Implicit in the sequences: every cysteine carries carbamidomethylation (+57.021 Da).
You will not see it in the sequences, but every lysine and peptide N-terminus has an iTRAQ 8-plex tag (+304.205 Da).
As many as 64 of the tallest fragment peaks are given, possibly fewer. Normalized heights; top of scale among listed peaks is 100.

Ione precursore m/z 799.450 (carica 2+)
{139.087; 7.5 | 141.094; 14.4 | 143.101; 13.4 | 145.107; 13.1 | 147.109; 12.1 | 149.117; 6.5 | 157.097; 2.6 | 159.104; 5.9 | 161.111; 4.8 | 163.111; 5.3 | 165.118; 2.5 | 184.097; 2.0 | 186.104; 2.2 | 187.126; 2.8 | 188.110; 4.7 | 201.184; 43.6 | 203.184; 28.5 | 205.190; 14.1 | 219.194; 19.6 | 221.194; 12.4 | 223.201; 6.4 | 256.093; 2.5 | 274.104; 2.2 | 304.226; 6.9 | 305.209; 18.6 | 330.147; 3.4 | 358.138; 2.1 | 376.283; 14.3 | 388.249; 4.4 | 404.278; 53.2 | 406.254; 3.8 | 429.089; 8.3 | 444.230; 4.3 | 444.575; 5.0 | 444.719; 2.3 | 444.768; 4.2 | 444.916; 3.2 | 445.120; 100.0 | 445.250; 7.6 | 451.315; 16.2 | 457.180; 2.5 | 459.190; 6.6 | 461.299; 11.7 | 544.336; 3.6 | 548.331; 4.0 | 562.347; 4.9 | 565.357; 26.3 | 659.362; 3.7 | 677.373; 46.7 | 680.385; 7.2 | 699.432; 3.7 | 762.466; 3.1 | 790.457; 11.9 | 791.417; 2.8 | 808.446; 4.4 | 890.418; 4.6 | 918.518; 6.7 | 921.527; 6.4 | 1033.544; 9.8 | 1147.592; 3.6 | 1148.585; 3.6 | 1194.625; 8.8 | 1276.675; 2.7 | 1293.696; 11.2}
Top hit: VGTDIQDNK
Confidence: 99%
Modified residues: only the fixed ones
Chemical formula: C54[13C]14H116N18[15N]2O23
Calculated monoisotopic mass: 1596.8933 Da
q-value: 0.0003
Measured neutral mass: 1596.885 Da
Order not fixed by the main ion series: none
Annotated peaks:
404.278 b1
677.373 b4
565.357 y2
305.209 intact tag
451.315 y1
376.283 a1
790.457 b5
461.299 b2
1033.544 b7
1194.625 y8
680.385 y3
918.518 b6
921.527 y5
562.347 b3
808.446 y4
548.331 y2-17
659.362 b4-18
1148.585 b8 13C
1147.592 b8
544.336 b3-18
762.466 a5
791.417 y4-17
256.093 int. GTD-18
274.104 int. GTD
358.138 int. QDN

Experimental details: Source organism: Rattus rattus. Recorded for this sample: material: INS-1E insulinoma cells; strain: INS-1E. Enzymatic digestion was performed using trypsin. Which instrument and fragmentation? LTQ Orbitrap Velos and HCD.